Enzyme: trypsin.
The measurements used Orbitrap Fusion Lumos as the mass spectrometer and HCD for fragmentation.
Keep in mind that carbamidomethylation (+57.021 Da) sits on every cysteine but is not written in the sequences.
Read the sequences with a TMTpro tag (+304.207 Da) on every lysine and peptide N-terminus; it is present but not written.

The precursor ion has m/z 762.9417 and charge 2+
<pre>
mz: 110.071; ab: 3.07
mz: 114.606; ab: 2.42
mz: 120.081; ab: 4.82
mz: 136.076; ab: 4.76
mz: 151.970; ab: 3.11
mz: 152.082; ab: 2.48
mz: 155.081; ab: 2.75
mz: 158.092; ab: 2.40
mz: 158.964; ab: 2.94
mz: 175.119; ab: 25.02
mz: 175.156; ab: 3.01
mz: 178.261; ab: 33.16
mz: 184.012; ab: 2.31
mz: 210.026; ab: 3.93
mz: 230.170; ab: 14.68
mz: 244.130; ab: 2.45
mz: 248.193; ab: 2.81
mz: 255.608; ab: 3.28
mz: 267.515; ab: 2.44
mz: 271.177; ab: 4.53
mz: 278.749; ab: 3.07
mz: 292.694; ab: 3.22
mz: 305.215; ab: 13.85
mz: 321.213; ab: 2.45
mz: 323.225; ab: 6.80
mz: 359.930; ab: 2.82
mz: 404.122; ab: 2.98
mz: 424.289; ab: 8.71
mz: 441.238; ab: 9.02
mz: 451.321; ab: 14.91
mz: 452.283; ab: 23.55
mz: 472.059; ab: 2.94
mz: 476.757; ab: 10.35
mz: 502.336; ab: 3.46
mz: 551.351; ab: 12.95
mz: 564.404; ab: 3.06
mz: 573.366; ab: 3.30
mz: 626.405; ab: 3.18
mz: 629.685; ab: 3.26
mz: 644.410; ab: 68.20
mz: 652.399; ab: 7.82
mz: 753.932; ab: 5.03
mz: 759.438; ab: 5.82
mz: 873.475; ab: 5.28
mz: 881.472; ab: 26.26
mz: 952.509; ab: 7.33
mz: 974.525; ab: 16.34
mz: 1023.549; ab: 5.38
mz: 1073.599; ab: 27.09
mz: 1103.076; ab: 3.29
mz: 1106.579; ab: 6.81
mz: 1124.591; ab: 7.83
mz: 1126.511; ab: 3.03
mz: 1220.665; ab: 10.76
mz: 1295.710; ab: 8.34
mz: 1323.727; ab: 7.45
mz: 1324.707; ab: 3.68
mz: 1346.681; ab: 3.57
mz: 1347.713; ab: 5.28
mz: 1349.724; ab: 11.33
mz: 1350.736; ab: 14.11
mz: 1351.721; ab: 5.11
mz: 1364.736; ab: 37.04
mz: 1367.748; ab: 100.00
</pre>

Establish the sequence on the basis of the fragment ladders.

The neutral mass calculated from the precursor m/z 762.9417 and charge 2+ is 1523.869 Da.

y ladder from the C-terminus, baseline water + proton = 19.018:
y1 175.119: +156.101 = R
y ion 502.336: +327.217 = a stretch of undetermined residues
y ion 573.366: +71.030 = A
y ion 644.410: +71.044 = A
y ion 759.438: +115.028 = D
y ion 873.475: +114.037 = N
y ion 974.525: +101.050 = T
y ion 1073.599: +99.074 = V
Between the last y ion and the whole peptide (MH+): 451.28 = F with the terminal +304.21

The b ions, taken from the N-terminus, build up from a proton (1.007):
b1 452.283: +451.276 = F with the terminal +304.21
b2 551.351: +99.068 = V
b3 652.399: +101.048 = T
b5 881.472: +229.073 = a mass that would fit D + N
b6 952.509: +71.037 = A
b7 1023.549: +71.040 = A
b8 1124.591: +101.042 = T
Delta mass, final b ion to full peptide (MH+ minus water): 382.27 = a stretch of undetermined residues

b 1124.591 plus y 175.119 differs from the neutral mass plus two protons by 226.17 = possibly L/I + L/I

From these steps alone: FVTNDAAT{226.17}R.

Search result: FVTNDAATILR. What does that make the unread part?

226.17: IL, 226.168 by calculation
Whole peptide: calculated 1523.863 Da, measured 1523.869.

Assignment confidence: almost certain, 99%
Peak assignments:
120.081 immonium F
158.092 y1-NH3+
175.119 y1+
244.130 internal AAT
271.177 y2-NH3+
305.215 tag ion
424.289 a1+
452.283 b1+
502.336 y4+
551.351 b2+
573.366 y5+
626.405 y6-H2O+
644.410 y6+
652.399 b3+
753.932 precursor-H2O++
759.438 y7+
873.475 y8+
881.472 b5+
952.509 b6+
974.525 y9+
1023.549 b7+
1073.599 y10+
1106.579 b8-H2O+
1124.591 b8+
1220.665 b9-NH3+